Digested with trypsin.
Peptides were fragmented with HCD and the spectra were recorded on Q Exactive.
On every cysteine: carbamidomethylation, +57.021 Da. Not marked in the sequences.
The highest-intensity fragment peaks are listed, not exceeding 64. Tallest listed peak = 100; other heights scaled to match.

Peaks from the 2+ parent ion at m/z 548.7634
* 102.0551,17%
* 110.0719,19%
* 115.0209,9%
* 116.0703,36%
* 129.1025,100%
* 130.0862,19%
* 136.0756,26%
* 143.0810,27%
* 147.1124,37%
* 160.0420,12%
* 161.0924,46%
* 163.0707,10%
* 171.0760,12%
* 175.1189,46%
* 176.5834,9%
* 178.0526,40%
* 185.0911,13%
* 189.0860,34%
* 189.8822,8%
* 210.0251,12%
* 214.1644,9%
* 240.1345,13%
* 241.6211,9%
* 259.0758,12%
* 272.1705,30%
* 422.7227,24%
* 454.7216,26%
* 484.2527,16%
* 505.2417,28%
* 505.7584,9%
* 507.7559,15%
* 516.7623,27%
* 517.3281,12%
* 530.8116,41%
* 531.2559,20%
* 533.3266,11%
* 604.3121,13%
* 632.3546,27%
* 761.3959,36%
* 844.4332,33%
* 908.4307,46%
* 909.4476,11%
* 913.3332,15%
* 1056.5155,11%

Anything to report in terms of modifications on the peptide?
Yes, modified as follows: oxidation on M3.

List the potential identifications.
STM(ox)EDEKLK
P(correct): 0.99
Also possible: nothing close

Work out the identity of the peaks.
m/z 147.1124: y1
m/z 517.3281: y4
m/z 632.3546: y5
m/z 761.3959: y6
m/z 908.4307: y7
m/z 454.7216: y7²⁺
m/z 505.2417: y8²⁺
m/z 189.0860: b2
m/z 129.1025: y1-H2O
m/z 130.0862: y1-NH3
m/z 844.4332: y7-CH4SO
m/z 422.7227: y7-CH4SO²⁺
m/z 171.0760: b2-H2O
m/z 161.0924: a2
m/z 516.7623: precursor-CH4SO²⁺
m/z 102.0551: immonium E